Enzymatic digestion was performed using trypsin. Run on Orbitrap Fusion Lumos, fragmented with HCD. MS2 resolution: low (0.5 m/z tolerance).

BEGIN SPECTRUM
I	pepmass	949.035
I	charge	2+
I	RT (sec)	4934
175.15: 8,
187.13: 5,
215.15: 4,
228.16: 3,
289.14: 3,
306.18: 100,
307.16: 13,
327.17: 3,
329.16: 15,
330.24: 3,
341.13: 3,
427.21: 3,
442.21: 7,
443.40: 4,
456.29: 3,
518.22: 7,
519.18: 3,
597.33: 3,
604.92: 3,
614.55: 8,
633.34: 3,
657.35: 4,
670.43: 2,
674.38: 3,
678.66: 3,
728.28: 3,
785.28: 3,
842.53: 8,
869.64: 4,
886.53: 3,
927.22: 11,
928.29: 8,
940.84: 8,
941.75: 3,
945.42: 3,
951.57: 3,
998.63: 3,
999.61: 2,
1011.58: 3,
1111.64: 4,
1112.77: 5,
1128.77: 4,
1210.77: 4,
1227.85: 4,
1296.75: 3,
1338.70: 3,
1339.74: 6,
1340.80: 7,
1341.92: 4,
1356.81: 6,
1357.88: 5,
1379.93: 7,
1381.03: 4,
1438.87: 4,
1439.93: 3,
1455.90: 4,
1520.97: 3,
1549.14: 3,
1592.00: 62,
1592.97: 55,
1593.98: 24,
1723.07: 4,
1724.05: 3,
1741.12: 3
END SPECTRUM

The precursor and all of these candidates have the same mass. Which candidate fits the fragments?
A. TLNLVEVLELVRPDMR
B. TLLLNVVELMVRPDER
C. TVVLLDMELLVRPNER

Option A, TLNLVEVLELVRPDMR. The b and y ion matches total 21 for A, 5 for B and 3 for C.

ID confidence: 99%
What each peak is: y1 at 175.15; y2 at 306.18; y4 at 518.22; y5 at 674.38; y7 at 886.53; y9 at 1128.77; y10 at 1227.85; y10²⁺ at 614.55; y11 at 1356.81; y12 at 1455.90; b2 at 215.15; b3 at 329.16; b4 at 442.21; b6 at 670.43; b9 at 1011.58; b12 at 1379.93; b14 at 1592.00; b15 at 1723.07; y2-NH3 at 289.14; y5-NH3 at 657.35; y8-NH3 at 998.63; y9-NH3 at 1111.64; y10-NH3 at 1210.77; y11-H2O at 1338.70; y11-NH3 at 1339.74; y12-NH3 at 1438.87; a2 at 187.13; y4 13C at 519.18; y8-NH3 13C at 999.61; y11 13C at 1357.88; b12 13C at 1381.03; y12-NH3 13C at 1439.93; b14 13C at 1592.97; b15 13C at 1724.05